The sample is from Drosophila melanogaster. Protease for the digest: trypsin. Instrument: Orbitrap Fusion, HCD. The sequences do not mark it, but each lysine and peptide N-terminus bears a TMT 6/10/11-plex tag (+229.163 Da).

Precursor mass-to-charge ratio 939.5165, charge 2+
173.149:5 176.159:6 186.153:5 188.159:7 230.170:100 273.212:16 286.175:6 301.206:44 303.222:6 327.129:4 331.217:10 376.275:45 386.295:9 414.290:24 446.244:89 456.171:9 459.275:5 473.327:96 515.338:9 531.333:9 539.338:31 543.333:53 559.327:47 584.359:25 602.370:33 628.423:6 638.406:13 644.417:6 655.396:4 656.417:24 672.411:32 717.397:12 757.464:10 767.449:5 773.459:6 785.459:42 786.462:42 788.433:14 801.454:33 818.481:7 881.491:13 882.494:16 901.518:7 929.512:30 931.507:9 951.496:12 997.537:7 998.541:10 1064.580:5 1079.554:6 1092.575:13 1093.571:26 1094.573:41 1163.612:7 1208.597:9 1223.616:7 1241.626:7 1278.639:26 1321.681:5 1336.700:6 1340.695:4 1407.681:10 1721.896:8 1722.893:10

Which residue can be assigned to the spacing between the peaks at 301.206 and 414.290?
That is a gap of 113.084, so it matches leucine or isoleucine (L/I) (residue mass 113.084).

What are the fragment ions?
ion	m/z
whole tag	230.170
a1	273.212
b1	301.206
internal-PDN	327.129
y1	376.275
a2	386.295
b2	414.290
internal-EPDN	456.171
a3	515.338
y2	539.338
b3	543.333
a4	628.423
y3	638.406
b4	656.417
a5	757.464
y4	767.449
b5	785.459
b5 13C	786.462
y5	881.491
b7	997.537
y7	1093.571
b10-H2O	1321.681

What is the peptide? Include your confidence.
AIELEPDNEVYK, probability 99%

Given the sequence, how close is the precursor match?
Calculated m/z 939.5167 implies an error of -0.2 ppm.

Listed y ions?
y1, y2, y3, y4, y5 and y7.

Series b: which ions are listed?
b1, b2, b3, b4, b5 and b7.

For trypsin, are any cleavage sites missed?
Missed sites: 0.